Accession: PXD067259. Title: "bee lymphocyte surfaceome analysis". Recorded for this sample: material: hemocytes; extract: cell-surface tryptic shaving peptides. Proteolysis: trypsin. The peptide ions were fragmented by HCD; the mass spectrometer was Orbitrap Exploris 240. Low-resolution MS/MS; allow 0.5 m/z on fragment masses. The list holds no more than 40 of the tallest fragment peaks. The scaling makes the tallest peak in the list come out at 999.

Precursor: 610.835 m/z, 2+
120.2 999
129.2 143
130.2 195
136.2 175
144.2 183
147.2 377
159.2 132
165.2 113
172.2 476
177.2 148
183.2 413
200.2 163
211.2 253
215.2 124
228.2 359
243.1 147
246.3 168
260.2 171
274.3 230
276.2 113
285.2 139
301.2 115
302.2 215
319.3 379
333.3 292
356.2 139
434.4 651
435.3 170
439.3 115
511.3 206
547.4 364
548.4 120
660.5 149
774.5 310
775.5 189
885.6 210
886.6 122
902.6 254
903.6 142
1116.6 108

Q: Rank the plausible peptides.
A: NGFQNLITSVK (99%)

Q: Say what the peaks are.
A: 120.2 -> immonium F; 434.4 -> y4; 172.2 -> b2; 319.3 -> b3; 147.2 -> y1; 547.4 -> y5; 228.2 -> y2-H2O; 774.5 -> y7; 333.3 -> y3; 902.6 -> y8; 274.3 -> y5²⁺; 302.2 -> b3-NH3; 885.6 -> y8-NH3; 130.2 -> y1-NH3; 775.5 -> y7 iso1; 144.2 -> a2; 435.3 -> y4 iso1; 246.3 -> y2; 660.5 -> y6; 129.2 -> y1-H2O; 903.6 -> y8 iso1; 886.6 -> y8-NH3 iso1; 548.4 -> y5 iso1; 301.2 -> b3-H2O

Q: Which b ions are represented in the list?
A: b2 and b3.

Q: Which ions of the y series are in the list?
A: y1, y2, y3, y4, y5, y6, y7 and y8.

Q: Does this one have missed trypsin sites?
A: No missed cleavages.